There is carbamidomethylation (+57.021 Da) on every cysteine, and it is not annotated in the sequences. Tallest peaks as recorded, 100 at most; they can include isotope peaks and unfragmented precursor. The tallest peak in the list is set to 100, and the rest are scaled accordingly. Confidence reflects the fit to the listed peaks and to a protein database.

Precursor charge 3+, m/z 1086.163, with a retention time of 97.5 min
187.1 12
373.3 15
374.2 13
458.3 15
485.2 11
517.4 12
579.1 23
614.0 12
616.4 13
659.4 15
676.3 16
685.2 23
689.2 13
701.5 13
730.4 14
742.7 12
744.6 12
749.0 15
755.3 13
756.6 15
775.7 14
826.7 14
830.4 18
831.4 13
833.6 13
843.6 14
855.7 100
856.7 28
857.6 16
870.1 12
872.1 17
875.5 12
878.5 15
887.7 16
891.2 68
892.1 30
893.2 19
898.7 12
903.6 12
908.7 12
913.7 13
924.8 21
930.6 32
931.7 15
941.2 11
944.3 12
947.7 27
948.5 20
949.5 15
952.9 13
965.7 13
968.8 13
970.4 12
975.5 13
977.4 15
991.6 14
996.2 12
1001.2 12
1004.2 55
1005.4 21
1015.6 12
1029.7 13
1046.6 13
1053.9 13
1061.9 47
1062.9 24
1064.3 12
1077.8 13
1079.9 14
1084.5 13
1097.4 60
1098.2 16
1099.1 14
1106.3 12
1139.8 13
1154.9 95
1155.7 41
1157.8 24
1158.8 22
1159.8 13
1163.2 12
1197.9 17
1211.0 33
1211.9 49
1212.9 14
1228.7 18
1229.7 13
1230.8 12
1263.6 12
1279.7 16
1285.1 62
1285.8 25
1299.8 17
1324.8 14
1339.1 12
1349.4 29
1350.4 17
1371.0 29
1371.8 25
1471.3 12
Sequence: DAEDEEFLDADLLAPEDVLGPSGDREPEGR (prob. 99%)
PTMs: none | Elemental formula: C137H210N36O56 | Protein's organism: Toxoplasma gondii
Interpreted peaks: b2 187.1, y4 or y8++ 458.3, b6 689.2, y16++ 855.7, b16++ 887.7, y17++ 891.2, y18++ 947.7, y19++ 1004.2, y20++ 1061.9, b9 1064.3, y21++ 1097.4, y22++ 1154.9, y23++ 1211.0, y24++ 1285.1, y25++ 1349.4, y27++ 1471.3

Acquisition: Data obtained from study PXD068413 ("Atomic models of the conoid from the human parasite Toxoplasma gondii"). Organism of origin: Toxoplasma gondii. Proteins were proteolysed with trypsin. Analysis was carried out on Orbitrap Eclipse. Expect fragment mass errors of up to 0.5 m/z.